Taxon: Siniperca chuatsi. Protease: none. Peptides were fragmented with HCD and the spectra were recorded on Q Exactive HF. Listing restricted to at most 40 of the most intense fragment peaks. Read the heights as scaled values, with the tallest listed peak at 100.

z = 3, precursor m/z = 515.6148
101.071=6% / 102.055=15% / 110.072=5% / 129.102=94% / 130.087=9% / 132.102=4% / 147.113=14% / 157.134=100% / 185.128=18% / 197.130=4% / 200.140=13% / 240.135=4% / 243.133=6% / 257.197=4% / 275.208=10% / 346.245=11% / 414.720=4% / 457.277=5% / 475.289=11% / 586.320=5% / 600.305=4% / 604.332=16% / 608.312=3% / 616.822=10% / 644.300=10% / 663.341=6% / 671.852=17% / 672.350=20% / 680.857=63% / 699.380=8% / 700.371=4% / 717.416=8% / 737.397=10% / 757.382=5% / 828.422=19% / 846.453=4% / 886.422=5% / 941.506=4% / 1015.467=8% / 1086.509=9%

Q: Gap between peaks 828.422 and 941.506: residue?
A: A gap of 113.084 fits leucine or isoleucine (L/I), residue mass 113.084.

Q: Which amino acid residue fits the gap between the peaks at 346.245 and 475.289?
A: The interval measures 129.044 and matches glutamate (E), residue mass 129.043.

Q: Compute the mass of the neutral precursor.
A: The calculation (m/z − 1.00728) × 3 returns 1543.823 Da.

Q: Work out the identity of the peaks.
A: 157.134 -> a2, 129.102 -> y1-H2O, 680.857 -> y11^2, 672.350 -> y11-NH3^2, 828.422 -> b7, 185.128 -> b2, 671.852 -> y11-H2O^2, 604.332 -> y5, 102.055 -> Imm-E, 147.113 -> y1, 200.140 -> int. AK, 475.289 -> y4, 346.245 -> y3, 275.208 -> y2, 737.397 -> y12^2, 130.087 -> y1-NH3, 717.416 -> y6, 699.380 -> b6, 243.133 -> int. EL, 101.071 -> Imm-Q, 457.277 -> y4-H2O, 586.320 -> y5-H2O, 846.453 -> y7, 941.506 -> b8, 257.197 -> y2-H2O, 600.305 -> b10^2, 608.312 -> y10-NH3^2

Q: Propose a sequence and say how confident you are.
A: AIQRTEELEEAKK [99%]

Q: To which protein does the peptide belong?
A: Slow skeletal muscle myosin heavy chain isoform 1 (V5RFJ8), residues 1383 to 1395 (other genes whose proteins hold it: 6).

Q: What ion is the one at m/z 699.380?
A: Peak m/z 699.380 -> b6: the first 6 residues (AIQRTE), charge 1+.